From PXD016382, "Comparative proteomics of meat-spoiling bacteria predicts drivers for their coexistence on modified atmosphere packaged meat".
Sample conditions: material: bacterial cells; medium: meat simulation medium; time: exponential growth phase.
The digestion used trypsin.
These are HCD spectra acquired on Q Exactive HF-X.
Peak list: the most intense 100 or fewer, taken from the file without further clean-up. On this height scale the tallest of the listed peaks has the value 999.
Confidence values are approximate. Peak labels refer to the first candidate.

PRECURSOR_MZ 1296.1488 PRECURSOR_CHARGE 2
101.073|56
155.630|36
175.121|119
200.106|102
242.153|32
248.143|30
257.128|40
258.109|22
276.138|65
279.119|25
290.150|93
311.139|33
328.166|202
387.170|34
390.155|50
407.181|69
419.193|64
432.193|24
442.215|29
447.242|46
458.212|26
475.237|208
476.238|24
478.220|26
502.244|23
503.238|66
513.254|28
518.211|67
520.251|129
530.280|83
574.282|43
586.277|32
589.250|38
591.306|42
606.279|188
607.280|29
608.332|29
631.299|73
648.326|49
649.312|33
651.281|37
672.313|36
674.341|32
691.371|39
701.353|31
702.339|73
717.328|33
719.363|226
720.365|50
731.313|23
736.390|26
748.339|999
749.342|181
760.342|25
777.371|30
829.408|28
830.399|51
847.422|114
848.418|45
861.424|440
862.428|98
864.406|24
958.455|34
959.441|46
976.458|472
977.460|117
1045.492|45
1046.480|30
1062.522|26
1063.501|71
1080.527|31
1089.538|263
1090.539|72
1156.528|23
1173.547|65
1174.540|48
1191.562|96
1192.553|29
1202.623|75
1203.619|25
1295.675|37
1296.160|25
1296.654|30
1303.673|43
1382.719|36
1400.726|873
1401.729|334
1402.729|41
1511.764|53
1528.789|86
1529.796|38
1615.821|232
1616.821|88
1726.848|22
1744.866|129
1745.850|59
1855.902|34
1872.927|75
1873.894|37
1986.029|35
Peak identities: [(101.073, "immonium Q"), (175.121, "y_1"), (200.106, "b_2"), (242.153, "int(LQ)"), (248.143, "int(QF-CO)"), (257.128, "int(QQ)"), (276.138, "int(QF)"), (279.119, "int(FM)"), (290.150, "y_2"), (311.139, "b_3-NH3"), (328.166, "b_3"), (407.181, "int(QFM)"), (419.193, "y_3"), (447.242, "a_4"), (458.212, "b_4-NH3"), (475.237, "b_4"), (476.238, "b_4 M+1"), (589.250, "b_5-NH3"), (606.279, "b_5"), (607.280, "b_5 M+1"), (651.281, "y_5"), (691.371, "a_6"), (701.353, "b_6-H2O"), (702.339, "b_6-NH3"), (719.363, "b_6"), (720.365, "b_6 M+1"), (731.313, "y_6-NH3"), (748.339, "y_6"), (749.342, "y_6 M+1"), (829.408, "b_7-H2O"), (830.399, "b_7-NH3"), (847.422, "b_7"), (861.424, "y_7"), (862.428, "y_7 M+1"), (958.455, "b_8-H2O"), (959.441, "b_8-NH3"), (1045.492, "b_9-H2O"), (1046.480, "b_9-NH3"), (1063.501, "b_9"), (1089.538, "y_9"), (1090.539, "y_9 M+1"), (1173.547, "b_10-H2O"), (1191.562, "b_10"), (1202.623, "y_10"), (1203.619, "y_10 M+1"), (1303.673, "y_11"), (1382.719, "y_12-H2O"), (1400.726, "y_12"), (1401.729, "y_12 M+1"), (1402.729, "y_12 M+2"), (1511.764, "y_13-NH3"), (1528.789, "y_13"), (1529.796, "y_13 M+1"), (1615.821, "b_14"), (1616.821, "b_14 M+1"), (1726.848, "y_15-H2O"), (1744.866, "y_15"), (1855.902, "y_16-NH3"), (1872.927, "y_16")]
Plausible peptides:
1. AQQFMLQESQPTLLDLPMTEDR, 99%
Modified residues: none | Error: +16.3 ppm | Share of listed intensity explained: 76% | Bonds covered: 18 of 21 | Protein: Phenylalanine--tRNA ligase beta subunit (pheT, A0AAW9K3W0) | Protein positions: 530-551 | Species: Carnobacterium maltaromaticum | Precursor neutral mass: 2590.283 Da | Residues whose order the peaks leave open: A1-Q2, E8-S9, M18-T19